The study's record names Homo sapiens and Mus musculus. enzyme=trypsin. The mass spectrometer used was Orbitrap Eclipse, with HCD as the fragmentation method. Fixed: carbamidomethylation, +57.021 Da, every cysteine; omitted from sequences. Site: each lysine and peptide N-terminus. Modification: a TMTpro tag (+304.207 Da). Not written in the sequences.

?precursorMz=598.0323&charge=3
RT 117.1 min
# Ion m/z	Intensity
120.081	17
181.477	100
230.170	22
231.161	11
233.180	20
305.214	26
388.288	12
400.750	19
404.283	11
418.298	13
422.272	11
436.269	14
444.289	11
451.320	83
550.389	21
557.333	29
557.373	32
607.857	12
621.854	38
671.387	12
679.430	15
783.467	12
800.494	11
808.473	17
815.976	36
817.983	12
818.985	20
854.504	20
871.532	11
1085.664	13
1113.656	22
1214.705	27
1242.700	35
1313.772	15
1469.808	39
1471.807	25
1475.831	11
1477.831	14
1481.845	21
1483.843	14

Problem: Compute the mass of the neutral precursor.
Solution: Applying (m/z − 1.00728) × 3 yields 1791.075 Da.

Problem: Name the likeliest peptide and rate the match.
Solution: RLPEAIEEVK
Confidence: 99%
Close rivals: none close

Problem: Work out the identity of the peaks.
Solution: y1 = 451.32; b8++ = 621.85; b8 = 1242.70; b2-NH3 = 557.37; b7++ = 557.33; a8 = 1214.71; cleaved tag = 305.21; b7 = 1113.66; y2 = 550.39; b5-NH3 = 854.50; b4++ = 400.75; y4 = 808.47; y9-H2O = 1313.77; y3 = 679.43; b5++ = 436.27; a7 = 1085.66; b9++ = 671.39; b4-NH3 = 783.47; b5 = 871.53; b4 = 800.49; b1++ = 231.16

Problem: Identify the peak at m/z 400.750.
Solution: The signal at m/z 400.750 corresponds to b4++, namely the first 4 residues (RLPE), charge 2+.

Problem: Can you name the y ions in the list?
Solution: y1, y2, y3 and y4.

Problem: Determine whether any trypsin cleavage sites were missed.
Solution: Yes, 1: after R1.

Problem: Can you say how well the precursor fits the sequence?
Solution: The expected m/z is 598.0323, making the error 0.0 ppm.